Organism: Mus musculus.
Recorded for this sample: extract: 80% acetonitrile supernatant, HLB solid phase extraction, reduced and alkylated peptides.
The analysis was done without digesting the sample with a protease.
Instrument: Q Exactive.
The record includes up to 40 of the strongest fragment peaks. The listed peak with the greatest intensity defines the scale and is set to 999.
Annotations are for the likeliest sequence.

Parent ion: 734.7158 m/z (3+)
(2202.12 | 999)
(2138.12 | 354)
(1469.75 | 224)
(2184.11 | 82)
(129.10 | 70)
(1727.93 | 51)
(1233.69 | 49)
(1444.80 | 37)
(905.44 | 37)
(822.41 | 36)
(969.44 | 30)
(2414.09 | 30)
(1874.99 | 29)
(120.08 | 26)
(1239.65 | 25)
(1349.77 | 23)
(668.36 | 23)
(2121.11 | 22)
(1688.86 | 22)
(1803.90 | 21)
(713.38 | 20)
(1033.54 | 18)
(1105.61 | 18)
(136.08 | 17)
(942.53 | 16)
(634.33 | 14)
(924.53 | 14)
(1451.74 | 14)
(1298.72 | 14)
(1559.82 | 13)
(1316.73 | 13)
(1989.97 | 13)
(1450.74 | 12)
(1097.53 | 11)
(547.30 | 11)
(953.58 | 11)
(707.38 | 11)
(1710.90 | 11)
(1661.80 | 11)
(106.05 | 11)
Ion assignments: 547.30 y5+, 634.33 y6+ +S, 822.41 y8+ +ST, 969.44 y9+ +M(+15.99), 1097.53 y10+ +K, 1803.90 y16+, 942.53 b8+, 1105.61 b9+ +Y, 1233.69 b10+ +K, 905.44 y9-CH4SO+, 1033.54 y10-CH4SO+, 924.53 b8-H2O+, 1316.73 b11-CH4SO+, 1450.74 b12-NH3+, 713.38 precursor-CH4SO+++, 2202.12 precursor+, 120.08 imm(F), 136.08 imm(Y), 1451.74 b12-NH3+ isotope
Peptide candidates:
  (+42.01)-SIRVTQKSYKM(+15.99)STSGPRAF (90%)
Modifications: acetylation on the N-terminus and oxidation on M11; Calculated monoisotopic mass: 2201.1263 Da; Mass error: -0.3 ppm; Bond coverage: 7 of 18; Protein's organism: Mus musculus; Residues the ladder does not order: S1-R3, V4-S8, S12-T13, G15-F19